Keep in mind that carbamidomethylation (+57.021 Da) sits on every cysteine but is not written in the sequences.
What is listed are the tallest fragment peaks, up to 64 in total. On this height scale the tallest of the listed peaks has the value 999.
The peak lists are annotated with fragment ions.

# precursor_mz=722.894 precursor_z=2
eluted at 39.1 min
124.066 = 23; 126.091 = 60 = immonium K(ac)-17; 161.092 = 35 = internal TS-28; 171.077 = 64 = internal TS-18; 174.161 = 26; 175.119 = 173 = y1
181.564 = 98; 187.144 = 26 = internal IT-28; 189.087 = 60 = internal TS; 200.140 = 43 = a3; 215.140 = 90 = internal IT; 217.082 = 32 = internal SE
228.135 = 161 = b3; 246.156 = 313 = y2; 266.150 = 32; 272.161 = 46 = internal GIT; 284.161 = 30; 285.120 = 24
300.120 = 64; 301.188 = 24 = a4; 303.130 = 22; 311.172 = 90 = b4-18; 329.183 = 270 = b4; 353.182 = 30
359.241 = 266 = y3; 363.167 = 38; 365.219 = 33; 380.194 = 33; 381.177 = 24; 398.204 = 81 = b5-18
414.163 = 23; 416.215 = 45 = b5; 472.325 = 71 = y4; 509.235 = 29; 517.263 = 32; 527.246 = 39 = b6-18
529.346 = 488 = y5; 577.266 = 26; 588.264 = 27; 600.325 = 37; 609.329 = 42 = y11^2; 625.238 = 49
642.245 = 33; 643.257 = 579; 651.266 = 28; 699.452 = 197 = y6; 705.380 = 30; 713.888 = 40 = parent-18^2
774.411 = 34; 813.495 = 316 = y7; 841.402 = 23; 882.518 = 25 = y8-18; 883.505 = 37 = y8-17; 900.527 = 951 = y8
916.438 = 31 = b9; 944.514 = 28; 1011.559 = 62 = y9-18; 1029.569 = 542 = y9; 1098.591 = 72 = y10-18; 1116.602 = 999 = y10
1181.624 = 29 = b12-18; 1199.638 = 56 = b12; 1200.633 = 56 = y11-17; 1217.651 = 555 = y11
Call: GGITSESNK[+42.0106]GLIAR - 99%
Elemental formula: C60H105N19O22 | Calculated monoisotopic mass: 1443.7682 Da | Matched intensity: 82% | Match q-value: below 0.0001 | Protein match: Deadenylation-dependent mRNA-decapping factor PAT1 (PAT1, P25644) | Taxon: Saccharomyces cerevisiae | Measured neutral mass: 1443.773 Da | Residues the ladder does not order: G1-I3

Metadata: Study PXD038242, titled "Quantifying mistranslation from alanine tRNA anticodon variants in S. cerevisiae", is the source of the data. Taxonomy: Saccharomyces cerevisiae. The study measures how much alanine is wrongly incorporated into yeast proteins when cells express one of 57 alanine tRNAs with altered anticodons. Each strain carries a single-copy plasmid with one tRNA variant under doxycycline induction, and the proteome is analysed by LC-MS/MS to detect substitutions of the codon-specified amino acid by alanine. Recorded for this sample: material: cells; medium: medium lacking leucine and uracil. Digestion was done with trypsin. Spectra were acquired by HCD fragmentation; the instrument was Orbitrap Eclipse.